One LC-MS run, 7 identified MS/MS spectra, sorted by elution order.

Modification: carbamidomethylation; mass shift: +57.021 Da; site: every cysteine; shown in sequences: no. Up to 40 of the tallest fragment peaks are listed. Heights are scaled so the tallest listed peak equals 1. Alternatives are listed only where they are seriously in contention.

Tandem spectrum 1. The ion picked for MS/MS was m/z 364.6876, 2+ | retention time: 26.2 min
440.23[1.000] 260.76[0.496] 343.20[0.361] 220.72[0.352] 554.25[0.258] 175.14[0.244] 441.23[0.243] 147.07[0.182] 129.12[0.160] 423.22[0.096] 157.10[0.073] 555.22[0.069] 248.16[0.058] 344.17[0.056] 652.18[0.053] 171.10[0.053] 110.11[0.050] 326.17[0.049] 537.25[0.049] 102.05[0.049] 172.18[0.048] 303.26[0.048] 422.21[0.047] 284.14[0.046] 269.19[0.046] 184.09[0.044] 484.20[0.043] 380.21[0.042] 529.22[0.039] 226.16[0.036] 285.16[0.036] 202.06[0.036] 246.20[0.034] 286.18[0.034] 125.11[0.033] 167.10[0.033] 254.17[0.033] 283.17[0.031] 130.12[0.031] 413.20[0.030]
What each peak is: [(147.07, "a2"), (175.14, "y1 or b2"), (220.72, "y4(2+)"), (246.20, "y2"), (326.17, "y3-NH3"), (343.20, "y3"), (422.21, "y4-H2O"), (423.22, "y4-NH3"), (440.23, "y4"), (441.23, "y4 isotope"), (554.25, "y5 or b6")]
Matches:
- SSNPPAR 98%
Molecular formula: C29H49N11O11 | Share of listed intensity explained: 61%

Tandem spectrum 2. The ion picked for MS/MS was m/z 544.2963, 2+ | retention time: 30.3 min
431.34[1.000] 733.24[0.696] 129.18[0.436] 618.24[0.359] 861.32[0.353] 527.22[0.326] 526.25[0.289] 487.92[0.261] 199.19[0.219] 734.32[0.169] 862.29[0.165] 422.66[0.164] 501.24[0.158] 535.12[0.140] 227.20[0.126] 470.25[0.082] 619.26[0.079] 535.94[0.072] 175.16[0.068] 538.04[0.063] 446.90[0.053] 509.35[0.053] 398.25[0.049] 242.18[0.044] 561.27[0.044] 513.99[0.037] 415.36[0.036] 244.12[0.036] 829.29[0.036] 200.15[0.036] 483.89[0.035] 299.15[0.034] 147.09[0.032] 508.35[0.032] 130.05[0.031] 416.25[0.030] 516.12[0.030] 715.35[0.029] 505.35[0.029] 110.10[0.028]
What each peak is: [(175.16, "y1"), (199.19, "a2"), (227.20, "b2"), (422.66, "y8-H2O(2+) or y8-NH3(2+)"), (431.34, "y8(2+)"), (470.25, "b4"), (487.92, "y9(2+)"), (509.35, "b5-H2O"), (527.22, "b5"), (535.12, "precursor-H2O(2+)"), (561.27, "y5"), (618.24, "y6"), (619.26, "y6 isotope"), (715.35, "y7-H2O"), (733.24, "y7"), (734.32, "y7 isotope"), (861.32, "y8"), (862.29, "y8 isotope")]
Matches:
- LLKDGGSNQR 99%
Molecular formula: C44H78N16O16 | Share of listed intensity explained: 73% | Protein match: Eukaryotic translation initiation factor 4 gamma 1 (Eif4g1, Q6NZJ6) | Residues: 1450-1459

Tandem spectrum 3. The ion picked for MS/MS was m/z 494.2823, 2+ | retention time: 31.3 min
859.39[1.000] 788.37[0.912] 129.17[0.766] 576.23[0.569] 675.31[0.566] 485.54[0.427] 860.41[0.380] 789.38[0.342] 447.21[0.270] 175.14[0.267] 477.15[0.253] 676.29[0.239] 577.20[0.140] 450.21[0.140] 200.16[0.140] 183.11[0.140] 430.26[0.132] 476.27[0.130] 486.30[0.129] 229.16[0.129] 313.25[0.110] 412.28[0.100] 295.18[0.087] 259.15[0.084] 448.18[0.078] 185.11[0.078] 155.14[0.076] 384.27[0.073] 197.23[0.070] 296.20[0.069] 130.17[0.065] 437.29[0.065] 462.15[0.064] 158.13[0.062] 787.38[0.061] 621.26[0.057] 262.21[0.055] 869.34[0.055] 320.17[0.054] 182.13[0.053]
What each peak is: [(158.13, "y1-NH3"), (175.14, "y1"), (182.13, "b2-H2O"), (183.11, "b2-NH3"), (200.16, "b2"), (262.21, "y2"), (295.18, "b3-H2O"), (313.25, "b3"), (384.27, "a4"), (412.28, "b4"), (430.26, "y8(2+) or y4-NH3"), (447.21, "y4"), (448.18, "y4 isotope"), (485.54, "precursor-H2O(2+)"), (576.23, "y5"), (577.20, "y5 isotope"), (675.31, "y6"), (676.29, "y6 isotope"), (788.37, "y7"), (789.38, "y7 isotope"), (859.39, "y8"), (860.41, "y8 isotope")]
Matches:
- KALVEGQSR 99%
Molecular formula: C41H74N14O14 | Share of listed intensity explained: 72% | Protein match: Dead end protein homolog 1 (Dnd1, Q6VY05) | Residues: 197-205

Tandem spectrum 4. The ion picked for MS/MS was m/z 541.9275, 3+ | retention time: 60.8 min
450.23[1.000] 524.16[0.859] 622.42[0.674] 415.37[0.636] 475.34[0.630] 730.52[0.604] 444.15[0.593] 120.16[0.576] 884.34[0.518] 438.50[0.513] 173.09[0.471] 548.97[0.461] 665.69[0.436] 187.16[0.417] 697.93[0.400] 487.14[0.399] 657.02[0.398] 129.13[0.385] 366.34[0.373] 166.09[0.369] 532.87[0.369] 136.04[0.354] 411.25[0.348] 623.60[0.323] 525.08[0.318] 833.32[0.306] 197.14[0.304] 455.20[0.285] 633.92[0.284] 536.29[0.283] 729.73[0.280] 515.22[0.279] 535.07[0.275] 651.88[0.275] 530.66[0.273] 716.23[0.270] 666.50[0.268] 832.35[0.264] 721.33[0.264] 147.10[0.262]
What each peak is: [(120.16, "immonium F"), (129.13, "a1"), (166.09, "y1"), (366.34, "b9(3+)"), (415.37, "b10(3+)"), (455.20, "y7(2+) or b4-NH3"), (475.34, "b8(2+)"), (487.14, "b12(3+)"), (536.29, "precursor-H2O(3+)"), (548.97, "b9(2+)"), (622.42, "b10(2+)"), (665.69, "b11(2+)"), (721.33, "b12-NH3(2+) or b12-H2O(2+)"), (729.73, "b12(2+)")]
Matches:
- RLDSSRPHFM(+15.99)SQF 99%
Molecular formula: C70H106N22O21S | Share of listed intensity explained: 36%

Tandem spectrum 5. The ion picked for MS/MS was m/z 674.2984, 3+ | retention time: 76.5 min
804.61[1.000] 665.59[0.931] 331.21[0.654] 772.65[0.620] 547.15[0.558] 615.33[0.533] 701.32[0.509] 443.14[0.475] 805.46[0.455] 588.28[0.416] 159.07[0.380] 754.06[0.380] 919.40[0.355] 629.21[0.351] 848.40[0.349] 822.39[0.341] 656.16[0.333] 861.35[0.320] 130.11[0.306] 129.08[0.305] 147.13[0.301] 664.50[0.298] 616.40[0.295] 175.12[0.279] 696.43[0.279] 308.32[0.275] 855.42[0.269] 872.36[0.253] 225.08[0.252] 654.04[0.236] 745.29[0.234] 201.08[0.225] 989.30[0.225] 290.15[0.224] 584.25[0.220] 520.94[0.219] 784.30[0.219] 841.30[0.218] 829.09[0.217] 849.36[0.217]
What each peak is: [(129.08, "y1-H2O"), (130.11, "y1-NH3"), (147.13, "y1"), (290.15, "b2"), (331.21, "y3"), (547.15, "b4"), (588.28, "y5"), (701.32, "y6"), (745.29, "b6"), (848.40, "y7"), (849.36, "y7 isotope"), (919.40, "y8"), (989.30, "b8")]
Matches:
- CEEQPTEDIAM(+15.99)IEQPSK 99%
Molecular formula: C82H133N21O34S2 | Share of listed intensity explained: 32%

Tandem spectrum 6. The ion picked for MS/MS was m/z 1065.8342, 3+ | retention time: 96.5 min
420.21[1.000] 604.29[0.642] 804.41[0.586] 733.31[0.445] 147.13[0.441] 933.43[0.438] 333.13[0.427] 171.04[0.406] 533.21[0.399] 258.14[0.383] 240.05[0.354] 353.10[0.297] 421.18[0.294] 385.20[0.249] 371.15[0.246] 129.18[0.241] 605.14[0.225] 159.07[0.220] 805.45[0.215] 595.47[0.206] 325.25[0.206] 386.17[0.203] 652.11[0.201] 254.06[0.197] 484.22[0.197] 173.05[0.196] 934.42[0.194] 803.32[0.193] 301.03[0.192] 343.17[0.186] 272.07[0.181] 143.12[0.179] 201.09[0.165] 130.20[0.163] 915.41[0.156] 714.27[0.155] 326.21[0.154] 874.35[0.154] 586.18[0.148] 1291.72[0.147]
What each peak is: [(143.12, "a2"), (147.13, "y1"), (159.07, "immonium W"), (171.04, "b2"), (240.05, "b3-H2O"), (258.14, "b3"), (333.13, "y2"), (343.17, "a4"), (353.10, "b4-H2O"), (371.15, "b4"), (420.21, "y3"), (421.18, "y3 isotope"), (484.22, "b5"), (533.21, "y4"), (595.47, "y10(2+)"), (604.29, "y5"), (605.14, "y5 isotope"), (652.11, "b12(2+)"), (714.27, "b7"), (733.31, "y6"), (804.41, "y7"), (805.45, "y7 isotope"), (874.35, "b8 or b16(2+)"), (915.41, "y8-H2O"), (933.43, "y8"), (934.42, "y8 isotope")]
Matches:
- VASLLETCKDQGLGDCGTTQQEAEALSWK 99%
Molecular formula: C133H215N37O50S2 | Share of listed intensity explained: 77% | Protein match: Nesprin-2 (Syne2, Q6ZWQ0) | Residues: 4279-4307

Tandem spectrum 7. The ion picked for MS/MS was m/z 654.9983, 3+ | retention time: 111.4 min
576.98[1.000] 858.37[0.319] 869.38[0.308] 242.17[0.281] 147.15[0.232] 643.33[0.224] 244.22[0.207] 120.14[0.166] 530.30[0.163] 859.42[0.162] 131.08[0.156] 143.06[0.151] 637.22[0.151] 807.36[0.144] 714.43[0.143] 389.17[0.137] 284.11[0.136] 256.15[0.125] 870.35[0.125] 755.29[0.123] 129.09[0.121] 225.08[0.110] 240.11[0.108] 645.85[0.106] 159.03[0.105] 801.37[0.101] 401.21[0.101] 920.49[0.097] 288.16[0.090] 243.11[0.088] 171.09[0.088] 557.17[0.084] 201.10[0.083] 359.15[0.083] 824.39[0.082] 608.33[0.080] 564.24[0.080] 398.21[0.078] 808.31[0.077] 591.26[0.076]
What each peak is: [(131.08, "a2"), (159.03, "b2"), (201.10, "y3(2+)"), (240.11, "b3-H2O"), (288.16, "y2"), (359.15, "b4"), (401.21, "y3"), (530.30, "y4"), (557.17, "b6-H2O"), (643.33, "y5"), (714.43, "y6"), (801.37, "y7"), (858.37, "y8"), (859.42, "y8 isotope")]
Matches:
- ASVTESLEQCGSALELLR 99%
Molecular formula: C81H139N23O31S | Share of listed intensity explained: 31% | Protein match: Nesprin-2 (Syne2, Q6ZWQ0) | Residues: 1511-1528

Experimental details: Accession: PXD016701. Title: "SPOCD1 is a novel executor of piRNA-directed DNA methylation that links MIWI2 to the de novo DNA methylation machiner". This sample is of Mus musculus origin. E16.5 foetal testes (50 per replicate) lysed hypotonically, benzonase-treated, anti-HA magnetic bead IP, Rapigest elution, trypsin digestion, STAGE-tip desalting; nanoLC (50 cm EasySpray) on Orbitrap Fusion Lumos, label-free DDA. The sample: material: foetal testis; time: embryonic day 16.5; genotype: Spocd1 HA-tagged (Spocd1HA/+); treatment: benzonase; extract: anti-HA immunoprecipitation. Enzymatic digestion was performed using trypsin. The instrument was Orbitrap Fusion Lumos, and the fragmentation method was HCD. Fragment m/z values are accurate only to about 0.5.